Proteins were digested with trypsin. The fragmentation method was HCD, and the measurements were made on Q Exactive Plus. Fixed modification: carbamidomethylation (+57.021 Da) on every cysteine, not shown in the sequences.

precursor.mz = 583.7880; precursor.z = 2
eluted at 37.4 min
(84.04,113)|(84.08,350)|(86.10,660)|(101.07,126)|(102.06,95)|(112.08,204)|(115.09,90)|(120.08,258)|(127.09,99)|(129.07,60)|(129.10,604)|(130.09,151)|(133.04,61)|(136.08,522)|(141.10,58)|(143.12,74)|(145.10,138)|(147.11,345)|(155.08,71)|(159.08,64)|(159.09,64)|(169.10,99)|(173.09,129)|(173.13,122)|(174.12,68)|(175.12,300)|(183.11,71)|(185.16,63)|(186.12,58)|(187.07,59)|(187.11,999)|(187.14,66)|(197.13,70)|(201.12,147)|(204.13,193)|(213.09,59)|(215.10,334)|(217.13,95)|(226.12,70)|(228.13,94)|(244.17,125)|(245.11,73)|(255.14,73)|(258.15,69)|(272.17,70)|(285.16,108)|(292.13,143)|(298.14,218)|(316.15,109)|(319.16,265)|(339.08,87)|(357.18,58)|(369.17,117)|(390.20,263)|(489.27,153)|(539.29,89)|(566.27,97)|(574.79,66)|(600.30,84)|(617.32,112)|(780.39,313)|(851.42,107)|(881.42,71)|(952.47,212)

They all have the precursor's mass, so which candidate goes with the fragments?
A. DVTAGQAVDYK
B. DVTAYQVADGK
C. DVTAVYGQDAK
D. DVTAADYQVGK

B. Matching the b and y ions to the spectrum gives 6 for A, 11 for B, 6 for C and 7 for D.

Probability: 0.99
Assignments:
- y1, 147.11
- y2, 204.13
- y3, 319.16
- y4, 390.20
- y5, 489.27
- y6, 617.32
- y7, 780.39
- y8, 851.42
- y9, 952.47
- b2, 215.10
- b3, 316.15
- y1-H2O, 129.10
- y1-NH3, 130.09
- y2-H2O, 186.12
- y6-NH3, 600.30
- b3-H2O, 298.14
- b4-H2O, 369.17
- a2, 187.11
- internal TA-CO, 145.10
- internal TA-H2O, 155.08
- internal AD-CO, 159.08
- internal TA, 173.09
- internal VT-CO, 173.13
- internal VT-H2O, 183.11
- internal AD, 187.07
- internal VT, 201.12
- internal QV, 228.13
- internal YQ, 292.13
- imm Q-NH3, 84.04
- imm K-NH3, 84.08
- imm Q, 101.07
- imm Y, 136.08